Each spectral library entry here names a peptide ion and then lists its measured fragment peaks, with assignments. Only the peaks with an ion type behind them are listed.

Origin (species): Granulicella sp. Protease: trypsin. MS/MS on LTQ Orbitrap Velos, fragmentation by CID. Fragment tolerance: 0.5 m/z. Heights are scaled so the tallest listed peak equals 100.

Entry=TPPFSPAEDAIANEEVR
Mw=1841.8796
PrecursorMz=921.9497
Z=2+
ProductMz	Rel. Int. %	Annotation
530.3	5.40	b5
532.2	7.27	y4
629.4	3.83	y5-NH3
646.2	8.34	y5
717.4	29.30	y6
718.4	11.43	y6 iso1
814.2	10.18	y15-H2O++
822.8	36.33	y15++
827.4	4.02	b8
830.5	6.36	y7
871.7	100.00	y16++
901.5	39.84	y8
942.4	5.22	b9
1013.5	3.86	b10
1016.5	3.54	y9
1126.7	4.36	b11
1127.7	4.70	y10-H2O
1145.7	17.26	y10
1146.9	8.56	y10 iso1
1197.5	3.36	b12
1216.6	5.24	y11
1313.8	65.77	y12
1314.7	27.29	y12 iso1
1400.8	23.86	y13
1401.7	9.61	y13 iso1
1644.9	23.06	y15
1645.8	19.67	y15 iso1
Estimated confidence: 99%

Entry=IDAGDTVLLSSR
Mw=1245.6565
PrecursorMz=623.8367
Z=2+
ProductMz	Rel. Int. %	Annotation
349.1	48.78	y3
462.4	52.54	y4
472.3	16.82	b5
510.0	33.25	y10++
575.4	74.41	y5
576.5	12.13	y5 iso1
614.7	100.00	precursor-H2O++
654.5	16.78	b7-H2O
672.4	19.89	b7
674.5	20.72	y6
767.6	19.12	b8-H2O
785.5	34.96	b8
898.6	27.81	b9
899.8	19.18	b9 iso1
947.6	23.28	y9
948.6	13.22	y9 iso1
985.6	16.04	b10
1018.8	26.64	y10
1019.7	21.92	y10 iso1
Estimated confidence: 99%

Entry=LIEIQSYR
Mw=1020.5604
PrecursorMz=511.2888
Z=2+
ProductMz	Rel. Int. %	Annotation
175.1	2.00	y1
199.1	21.14	a2
227.1	16.81	b2
356.2	15.45	b3
425.5	38.40	y3
469.1	26.10	b4
470.0	5.56	b4 iso1
502.1	11.44	precursor-H2O++
553.3	24.46	y4
554.2	2.92	y4 iso1
597.4	7.27	b5
666.5	22.22	y5 or b6-H2O
684.4	2.53	b6
795.4	100.00	y6
796.5	31.57	y6 iso1
Estimated confidence: 99%